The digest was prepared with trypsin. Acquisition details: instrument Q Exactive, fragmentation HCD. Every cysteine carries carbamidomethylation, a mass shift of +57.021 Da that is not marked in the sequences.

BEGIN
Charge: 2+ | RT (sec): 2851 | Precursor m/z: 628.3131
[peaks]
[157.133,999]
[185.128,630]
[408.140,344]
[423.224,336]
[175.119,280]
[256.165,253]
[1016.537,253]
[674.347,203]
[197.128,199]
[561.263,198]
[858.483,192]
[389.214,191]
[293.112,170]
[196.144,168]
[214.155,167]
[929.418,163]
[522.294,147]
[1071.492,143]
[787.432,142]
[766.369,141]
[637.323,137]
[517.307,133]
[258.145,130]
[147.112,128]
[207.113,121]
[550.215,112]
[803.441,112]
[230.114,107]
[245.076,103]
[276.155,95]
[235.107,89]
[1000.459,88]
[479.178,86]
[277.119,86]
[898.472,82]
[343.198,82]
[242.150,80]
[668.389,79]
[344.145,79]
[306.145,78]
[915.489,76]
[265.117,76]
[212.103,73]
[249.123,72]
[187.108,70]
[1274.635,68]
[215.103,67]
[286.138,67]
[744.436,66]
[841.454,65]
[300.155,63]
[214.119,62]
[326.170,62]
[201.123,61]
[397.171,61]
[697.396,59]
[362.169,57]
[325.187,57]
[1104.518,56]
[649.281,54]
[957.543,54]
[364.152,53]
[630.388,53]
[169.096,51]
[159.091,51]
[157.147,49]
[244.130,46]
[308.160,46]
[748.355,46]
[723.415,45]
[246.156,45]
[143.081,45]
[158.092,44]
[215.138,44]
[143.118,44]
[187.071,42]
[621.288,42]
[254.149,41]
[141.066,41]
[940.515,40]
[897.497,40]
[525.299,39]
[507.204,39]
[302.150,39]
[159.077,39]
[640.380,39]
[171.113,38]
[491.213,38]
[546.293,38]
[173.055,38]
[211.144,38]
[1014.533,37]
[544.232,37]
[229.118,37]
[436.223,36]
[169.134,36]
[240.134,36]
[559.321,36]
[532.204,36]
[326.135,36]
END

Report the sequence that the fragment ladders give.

The precursor has m/z 628.3131 and charge 2+, which gives a neutral mass of 1254.612 Da.

Series: y; read from: C-terminus; start: water plus a proton (19.018):
y1 147.112: +128.094 = K
y2 276.155: +129.043 = E
y3 423.224: +147.069 = F
y4 522.294: +99.070 = V
y5 637.323: +115.029 = D
y6 766.369: +129.046 = E
y7 929.418: +163.049 = Y
y8 1000.459: +71.041 = A
y9 1071.492: +71.033 = A
From: last y ion; to: whole peptide (MH+); difference: 184.13 = maybe A + L/I; order not shown

The b-ion series, read from the N-terminus, with a start of 1.007 (one proton):
b2 185.128: +184.121 = maybe A + L/I; order not shown
b3 256.165: +71.037 = A

What the steps support is [184.121 Da]AAYEDVFEK; they leave the rest open.

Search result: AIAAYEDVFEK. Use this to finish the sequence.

AI weighs 184.121, for the gap of 184.121.
Total: 1254.613 Da calculated, 1254.612 Da from the precursor.

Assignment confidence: 99%
Assigned peaks: 147.11 y1 | 157.13 a2 | 185.13 b2 | 256.17 b3 | 258.15 y2-H2O | 276.16 y2 | 306.15 internal AAY | 326.14 internal EDV-H2O | 344.15 internal EDV | 362.17 internal DVF | 364.15 internal AYE | 408.14 internal YED | 423.22 y3 | 479.18 internal AYED | 491.21 internal EDVF | 522.29 y4 | 637.32 y5 | 748.36 y6-H2O | 766.37 y6 | 929.42 y7 | 1000.46 y8 | 1071.49 y9